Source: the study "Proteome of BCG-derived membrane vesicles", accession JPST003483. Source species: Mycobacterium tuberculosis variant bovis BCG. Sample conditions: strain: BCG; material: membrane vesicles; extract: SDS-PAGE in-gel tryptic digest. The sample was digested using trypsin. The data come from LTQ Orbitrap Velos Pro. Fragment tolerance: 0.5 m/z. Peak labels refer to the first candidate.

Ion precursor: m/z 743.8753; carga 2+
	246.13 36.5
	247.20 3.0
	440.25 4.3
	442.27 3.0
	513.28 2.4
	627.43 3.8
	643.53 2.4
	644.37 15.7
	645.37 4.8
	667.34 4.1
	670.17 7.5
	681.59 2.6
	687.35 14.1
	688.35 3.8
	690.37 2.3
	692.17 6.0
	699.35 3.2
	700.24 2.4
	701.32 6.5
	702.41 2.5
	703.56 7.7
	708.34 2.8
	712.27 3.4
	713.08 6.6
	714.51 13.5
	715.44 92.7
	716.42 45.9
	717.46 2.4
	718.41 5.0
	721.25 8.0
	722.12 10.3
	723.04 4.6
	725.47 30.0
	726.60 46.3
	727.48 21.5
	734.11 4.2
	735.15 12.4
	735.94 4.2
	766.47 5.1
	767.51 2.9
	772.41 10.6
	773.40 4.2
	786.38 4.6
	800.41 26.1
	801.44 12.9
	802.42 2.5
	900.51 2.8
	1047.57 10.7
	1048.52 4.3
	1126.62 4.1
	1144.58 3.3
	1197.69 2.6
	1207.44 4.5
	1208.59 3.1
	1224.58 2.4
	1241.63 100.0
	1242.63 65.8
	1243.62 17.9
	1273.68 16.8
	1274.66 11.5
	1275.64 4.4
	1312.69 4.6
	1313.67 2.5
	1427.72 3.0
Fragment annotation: [(246.13, "y2"), (687.35, "y6"), (786.38, "y7"), (900.51, "y8"), (1047.57, "y9"), (1273.68, "y11"), (440.25, "b3"), (701.32, "b5"), (800.41, "b6"), (1126.62, "b9"), (1241.63, "b10"), (1312.69, "b11"), (1224.58, "b10-17"), (772.41, "a6"), (735.15, "precursor-18^2"), (688.35, "y6 iso1"), (702.41, "b5 iso1"), (801.44, "b6 iso1"), (1048.52, "y9 iso1"), (1242.63, "b10 iso1"), (1274.66, "y11 iso1"), (1313.67, "b11 iso1")]
Ranking:
1. [+57.0215]-RPEFNVPTQDAR	0.80